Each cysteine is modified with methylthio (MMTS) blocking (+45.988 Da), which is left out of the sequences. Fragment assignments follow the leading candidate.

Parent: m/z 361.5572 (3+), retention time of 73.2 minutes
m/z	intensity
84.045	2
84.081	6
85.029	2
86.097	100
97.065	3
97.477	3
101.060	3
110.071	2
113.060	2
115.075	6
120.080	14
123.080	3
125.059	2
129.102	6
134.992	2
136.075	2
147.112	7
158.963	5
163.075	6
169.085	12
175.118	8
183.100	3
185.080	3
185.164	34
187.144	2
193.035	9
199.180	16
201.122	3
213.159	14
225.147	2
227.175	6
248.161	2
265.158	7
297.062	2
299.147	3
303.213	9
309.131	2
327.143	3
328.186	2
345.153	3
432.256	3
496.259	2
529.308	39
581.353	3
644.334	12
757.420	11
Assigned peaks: E-H2O immonium (84.045), K-NH3 immonium (84.081), L/I immonium (86.097), y(1) (175.118), LV-CO internal (185.164), a(2) (199.180), LV internal (213.159), b(2) (227.175), y(4)++ (265.158), y(2) (303.213), VID internal (328.186), y(3) (432.256), y(4) (529.308), y(5) (644.334), y(6) (757.420)
Putative peptide: ILVIDPEKR
Reliability: 99%
Modified residues: none
Monoisotopic mass: 1081.6495 Da
Share of listed intensity explained: 69%
Bonds covered: 7 of 8
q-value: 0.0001
Source protein: Probable serine/threonine-protein kinase HSL1 (HSL1, P34244)
Precursor neutral mass: 1081.650 Da
Residues whose order the peaks leave open: none

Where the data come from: organism=Saccharomyces cerevisiae. Enzyme: trypsin. The mass spectrometer was Q Exactive.